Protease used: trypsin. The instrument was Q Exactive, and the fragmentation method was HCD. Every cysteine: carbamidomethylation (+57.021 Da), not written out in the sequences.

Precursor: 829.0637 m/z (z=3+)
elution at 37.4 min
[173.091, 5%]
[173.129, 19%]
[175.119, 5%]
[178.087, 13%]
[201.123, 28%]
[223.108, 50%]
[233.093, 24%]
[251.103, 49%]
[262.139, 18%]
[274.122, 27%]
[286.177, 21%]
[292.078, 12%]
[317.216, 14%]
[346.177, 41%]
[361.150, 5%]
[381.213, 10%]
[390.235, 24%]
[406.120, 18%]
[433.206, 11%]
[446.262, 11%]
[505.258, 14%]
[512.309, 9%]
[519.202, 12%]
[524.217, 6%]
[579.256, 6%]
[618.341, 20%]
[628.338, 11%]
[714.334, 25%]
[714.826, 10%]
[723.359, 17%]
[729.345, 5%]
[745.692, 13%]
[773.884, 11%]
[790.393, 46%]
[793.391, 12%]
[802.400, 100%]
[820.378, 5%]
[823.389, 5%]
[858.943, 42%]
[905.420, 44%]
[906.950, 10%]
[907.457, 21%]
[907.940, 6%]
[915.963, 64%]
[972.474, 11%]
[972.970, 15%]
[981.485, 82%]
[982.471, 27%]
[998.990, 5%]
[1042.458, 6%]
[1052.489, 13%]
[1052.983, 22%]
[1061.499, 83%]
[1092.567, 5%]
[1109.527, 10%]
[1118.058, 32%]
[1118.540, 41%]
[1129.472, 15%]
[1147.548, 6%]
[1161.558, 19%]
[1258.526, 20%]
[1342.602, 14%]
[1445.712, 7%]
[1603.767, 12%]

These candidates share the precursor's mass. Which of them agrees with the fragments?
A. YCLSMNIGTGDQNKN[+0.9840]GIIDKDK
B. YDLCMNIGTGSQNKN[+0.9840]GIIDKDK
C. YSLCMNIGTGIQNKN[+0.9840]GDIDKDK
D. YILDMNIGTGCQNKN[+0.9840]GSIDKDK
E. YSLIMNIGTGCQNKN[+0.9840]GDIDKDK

Answer: C

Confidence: high
Fragment annotation: 173.129 is SL-CO internal, 201.123 is SL internal, 223.108 is a2, 233.093 is b2-H2O, 251.103 is b2, 262.139 is y2, 274.122 is LC internal, 292.078 is CM internal, 346.177 is b3-H2O, 390.235 is y3, 406.120 is CMN internal, 505.258 is y4, 519.202 is LCMN internal, 524.217 is b4, 618.341 is y5, 723.359 is y13++, 745.692 is y20+++, 773.884 is y14++, 790.393 is y7, 793.391 is y15-H2O++, 802.400 is y15++, 823.389 is precursor-NH3+++, 858.943 is y16++, 905.420 is y8, 906.950 is y17-H2O++, 907.457 is y17-NH3++, 915.963 is y17++, 972.474 is y18-H2O++, 972.970 is y18-NH3++, 981.485 is y18++, 1052.489 is y19-H2O++, 1052.983 is y19-NH3++, 1061.499 is y19++, 1109.527 is y20-NH3++, 1118.058 is y20++, 1147.548 is y10, 1161.558 is y21++, 1445.712 is y13, 1603.767 is y15